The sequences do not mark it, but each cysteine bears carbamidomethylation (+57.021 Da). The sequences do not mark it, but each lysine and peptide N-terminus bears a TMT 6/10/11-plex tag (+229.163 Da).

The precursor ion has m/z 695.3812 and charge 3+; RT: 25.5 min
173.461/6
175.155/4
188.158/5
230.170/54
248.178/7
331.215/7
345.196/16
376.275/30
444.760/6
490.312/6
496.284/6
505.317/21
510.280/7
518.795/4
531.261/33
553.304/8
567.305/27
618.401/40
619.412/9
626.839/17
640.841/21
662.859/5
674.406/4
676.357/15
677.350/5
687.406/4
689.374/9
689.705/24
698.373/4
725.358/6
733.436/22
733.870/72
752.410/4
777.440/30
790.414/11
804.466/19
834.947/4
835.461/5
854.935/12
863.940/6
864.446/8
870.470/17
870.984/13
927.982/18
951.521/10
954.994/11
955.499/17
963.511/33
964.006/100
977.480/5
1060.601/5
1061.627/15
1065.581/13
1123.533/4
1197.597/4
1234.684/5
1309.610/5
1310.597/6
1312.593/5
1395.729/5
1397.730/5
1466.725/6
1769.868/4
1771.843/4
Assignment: DADKMNFADIEK [99%]
Formula: C83[13C]12H153N18[15N]3O28S | Precursor neutral mass: 2083.122 Da | Order taken from the database: none
What each peak is:
y1: 376.28
y2: 505.32
y3: 618.40
y4: 733.44
y5: 804.47
y6: 951.52
y7: 1065.58
y9²⁺: 777.44
y10²⁺: 834.95
y11²⁺: 870.47
b1: 345.20
b3: 531.26
b4²⁺: 444.76
b5²⁺: 510.28
b6²⁺: 567.31
b7²⁺: 640.84
b8²⁺: 676.36
b9: 1466.73
b9²⁺: 733.87
b10²⁺: 790.41
b11²⁺: 854.94
b9-NH3²⁺: 725.36
precursor-H2O³⁺: 689.37
precursor-NH3³⁺: 689.71
cleaved tag: 230.17

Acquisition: The specimen is from Arabidopsis thaliana. Conditions of this sample: material: seedling. The digestion used trypsin. The mass spectrometer used was Q Exactive, with HCD as the fragmentation method.